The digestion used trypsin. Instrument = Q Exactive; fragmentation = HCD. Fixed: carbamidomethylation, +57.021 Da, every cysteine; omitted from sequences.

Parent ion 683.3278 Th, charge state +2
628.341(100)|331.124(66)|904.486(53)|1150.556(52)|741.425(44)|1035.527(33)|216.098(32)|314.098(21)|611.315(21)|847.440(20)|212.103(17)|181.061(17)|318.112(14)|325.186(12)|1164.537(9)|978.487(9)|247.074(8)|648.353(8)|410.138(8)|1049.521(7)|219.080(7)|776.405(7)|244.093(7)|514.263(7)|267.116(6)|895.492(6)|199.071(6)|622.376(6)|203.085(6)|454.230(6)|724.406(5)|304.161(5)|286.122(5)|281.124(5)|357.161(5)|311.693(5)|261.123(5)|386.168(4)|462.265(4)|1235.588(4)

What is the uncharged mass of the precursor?
1364.641 Da; that is (m/z − 1.00728) times 2.

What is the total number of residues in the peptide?
Residue count: 11.

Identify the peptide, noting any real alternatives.
SQDMYLPNIER
Est. probability: 99%
Close rivals: none in contention

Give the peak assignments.
* 199.07 = b2-17
* 212.10 = internal PN
* 216.10 = b2
* 219.08 = internal DM-28
* 244.09 = internal QD
* 247.07 = internal DM
* 304.16 = y2
* 314.10 = b3-17
* 325.19 = internal LPN
* 331.12 = b3
* 410.14 = internal DMY
* 454.23 = internal PNIE
* 514.26 = y4-17
* 611.32 = y5-17
* 628.34 = y5
* 741.43 = y6
* 904.49 = y7
* 1035.53 = y8
* 1150.56 = y9

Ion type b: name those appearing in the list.
b2 and b3.

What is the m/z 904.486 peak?
m/z 904.486 represents y7, namely the last 7 residues (YLPNIER), charge 1+.